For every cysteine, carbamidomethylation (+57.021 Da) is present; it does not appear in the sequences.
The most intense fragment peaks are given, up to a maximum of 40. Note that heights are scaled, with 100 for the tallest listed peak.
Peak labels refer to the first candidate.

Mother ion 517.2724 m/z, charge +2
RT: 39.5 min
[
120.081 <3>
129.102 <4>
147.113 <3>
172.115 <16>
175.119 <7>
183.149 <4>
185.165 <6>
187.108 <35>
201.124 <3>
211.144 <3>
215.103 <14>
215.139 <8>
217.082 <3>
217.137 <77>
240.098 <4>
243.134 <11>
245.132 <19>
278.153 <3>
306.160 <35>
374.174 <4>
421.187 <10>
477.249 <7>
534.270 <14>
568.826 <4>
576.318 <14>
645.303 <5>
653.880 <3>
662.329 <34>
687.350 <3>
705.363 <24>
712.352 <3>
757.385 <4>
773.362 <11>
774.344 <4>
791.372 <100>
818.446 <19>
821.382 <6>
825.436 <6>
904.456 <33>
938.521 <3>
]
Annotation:
ion	m/z
y1-18	129.102
y1	147.113
y4	477.249
y6-18	687.350
y6	705.363
b7	774.344
Leading candidate: QLSDLCGLK
Match probability: 0.80
Precursor neutral mass: 1032.530 Da
Probable second peptide in the scan: MLEQLDMR/2 at m/z 518.25, with y1 175.119, b2 245.132, y2 306.160, b3 374.174, y3 421.187, y4 534.270, y5 662.329, y6 791.372, y7 904.456

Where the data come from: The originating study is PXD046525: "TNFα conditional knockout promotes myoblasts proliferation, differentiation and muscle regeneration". The sample was obtained from Mus musculus. Recorded for this sample: material: primary myoblasts; genotype: floxed control (Tnf flox); time: 2 days differentiation; extract: nuclear protein fraction. Digestion protease: trypsin. MS instrument: Orbitrap Exploris 480 | fragmentation: HCD.